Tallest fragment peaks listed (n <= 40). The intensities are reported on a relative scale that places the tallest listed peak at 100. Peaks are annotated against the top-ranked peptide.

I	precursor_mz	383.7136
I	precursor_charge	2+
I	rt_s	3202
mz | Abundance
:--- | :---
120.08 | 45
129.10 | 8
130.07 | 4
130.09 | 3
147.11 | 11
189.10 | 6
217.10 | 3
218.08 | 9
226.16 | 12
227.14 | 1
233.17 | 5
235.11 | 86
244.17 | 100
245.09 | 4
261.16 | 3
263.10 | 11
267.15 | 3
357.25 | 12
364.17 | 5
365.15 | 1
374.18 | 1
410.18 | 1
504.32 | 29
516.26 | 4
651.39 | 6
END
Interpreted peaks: {"244.17": "y2", "235.11": "a2", "120.08": "imm. F", "504.32": "y4", "357.25": "y3", "226.16": "y2-18", "147.11": "y1", "263.10": "b2", "129.10": "y1-18", "651.39": "y5", "233.17": "int(FL-28)", "245.09": "b2-18", "130.09": "y1-17", "261.16": "int(FL)", "410.18": "b3", "227.14": "y2-17"}
Proposed peptides: {"DFFLPK": 0.99}
PTMs: none
Molecular formula: C39H55N7O9
Monoisotopic mass: 765.4061 Da
Precursor mass error: +8.5 ppm
Share of listed intensity explained: 91%
Backbone bonds with an ion: 5 of 5
Measured neutral mass: 765.413 Da

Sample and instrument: The biological material was derived from Homo sapiens. MS/MS fragmentation: HCD.